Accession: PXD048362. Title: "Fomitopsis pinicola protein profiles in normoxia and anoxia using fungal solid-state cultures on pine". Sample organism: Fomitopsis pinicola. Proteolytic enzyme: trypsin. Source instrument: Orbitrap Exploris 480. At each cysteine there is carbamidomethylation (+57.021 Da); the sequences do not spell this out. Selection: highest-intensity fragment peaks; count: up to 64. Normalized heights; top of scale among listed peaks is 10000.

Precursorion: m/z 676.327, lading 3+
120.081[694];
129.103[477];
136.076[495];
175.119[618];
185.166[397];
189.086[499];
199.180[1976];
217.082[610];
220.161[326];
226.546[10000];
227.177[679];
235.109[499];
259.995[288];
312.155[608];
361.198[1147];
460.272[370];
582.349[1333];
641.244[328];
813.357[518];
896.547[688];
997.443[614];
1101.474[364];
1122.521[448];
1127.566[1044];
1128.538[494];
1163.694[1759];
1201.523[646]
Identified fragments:
120.081 → imm. F
136.076 → imm. Y
175.119 → y1
189.086 → a2
217.082 → b2
312.155 → b3-H2O
361.198 → y2
813.357 → y6
997.443 → y8
1201.523 → y10
Best hit: DTLLFVHGFPSSSYDWR
Confidence in the match: 90%
Modified residues: none
Calculated monoisotopic mass: 2025.9585 Da
Matched intensity: 23%
Bonds covered: 6 of 16
Measured neutral mass: 2025.959 Da
Order taken from the database: D1-T2, L3-H7, G8-F9, P10-S11, S12-D15